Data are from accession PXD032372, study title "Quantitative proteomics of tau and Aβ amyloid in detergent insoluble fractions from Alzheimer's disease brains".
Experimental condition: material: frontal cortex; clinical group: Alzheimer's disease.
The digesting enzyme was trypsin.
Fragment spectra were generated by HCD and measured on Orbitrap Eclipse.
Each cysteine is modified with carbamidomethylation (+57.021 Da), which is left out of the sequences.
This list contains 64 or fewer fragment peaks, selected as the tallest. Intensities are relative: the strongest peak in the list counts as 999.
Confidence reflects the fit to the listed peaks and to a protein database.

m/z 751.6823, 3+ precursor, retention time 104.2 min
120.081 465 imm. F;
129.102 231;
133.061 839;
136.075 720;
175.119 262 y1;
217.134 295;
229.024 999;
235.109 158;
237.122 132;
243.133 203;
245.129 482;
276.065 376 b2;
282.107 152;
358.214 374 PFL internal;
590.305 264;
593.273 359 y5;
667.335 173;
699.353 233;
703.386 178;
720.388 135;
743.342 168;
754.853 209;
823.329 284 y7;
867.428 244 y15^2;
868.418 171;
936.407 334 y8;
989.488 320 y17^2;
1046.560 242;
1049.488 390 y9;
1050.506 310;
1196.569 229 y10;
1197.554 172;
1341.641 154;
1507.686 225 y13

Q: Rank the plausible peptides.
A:
- DCPFLISSHFLLDDGMETR | firm

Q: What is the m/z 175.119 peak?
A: The peak at m/z 175.119 is assigned to y1, which represents the last residue (R), charge 1+.

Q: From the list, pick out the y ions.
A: y1, y5, y7, y8, y9, y10, y13, y15 and y17.